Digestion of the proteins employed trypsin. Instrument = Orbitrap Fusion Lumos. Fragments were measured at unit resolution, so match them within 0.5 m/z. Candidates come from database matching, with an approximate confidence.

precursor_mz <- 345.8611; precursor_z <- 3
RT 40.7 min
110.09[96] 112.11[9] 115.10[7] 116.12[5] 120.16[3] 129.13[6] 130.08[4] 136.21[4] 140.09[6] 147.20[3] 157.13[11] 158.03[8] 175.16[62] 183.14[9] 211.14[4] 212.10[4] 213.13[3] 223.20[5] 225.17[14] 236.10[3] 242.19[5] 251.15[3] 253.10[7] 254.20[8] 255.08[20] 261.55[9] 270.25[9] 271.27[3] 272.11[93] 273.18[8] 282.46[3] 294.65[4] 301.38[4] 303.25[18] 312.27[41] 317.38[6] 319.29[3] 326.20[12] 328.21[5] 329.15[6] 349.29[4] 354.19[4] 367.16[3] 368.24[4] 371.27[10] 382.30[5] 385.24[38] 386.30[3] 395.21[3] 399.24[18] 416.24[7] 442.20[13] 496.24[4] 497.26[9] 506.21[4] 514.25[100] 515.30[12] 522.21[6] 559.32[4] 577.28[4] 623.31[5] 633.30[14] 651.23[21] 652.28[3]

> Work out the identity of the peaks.
m/z 175.16: y1
m/z 272.11: y2
m/z 385.24: y3
m/z 522.21: y4
m/z 261.55: y4++
m/z 270.25: b2
m/z 399.24: b3
m/z 514.25: b4
m/z 651.23: b5
m/z 326.20: b5++
m/z 157.13: y1-H2O
m/z 255.08: y2-NH3
m/z 633.30: b5-H2O
m/z 129.13: a1
m/z 242.19: a2
m/z 371.27: a3
m/z 110.09: immonium H
m/z 386.30: y3 iso1
m/z 515.30: b4 iso1
m/z 652.28: b5 iso1

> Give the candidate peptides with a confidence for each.
RLEDHLPR
Assignment confidence: very high

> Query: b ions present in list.
b2, b3, b4 and b5.

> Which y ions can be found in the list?
y1, y2, y3 and y4.

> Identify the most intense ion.
That peak, m/z 514.25, is b4: the first 4 residues (RLED), charge 1+.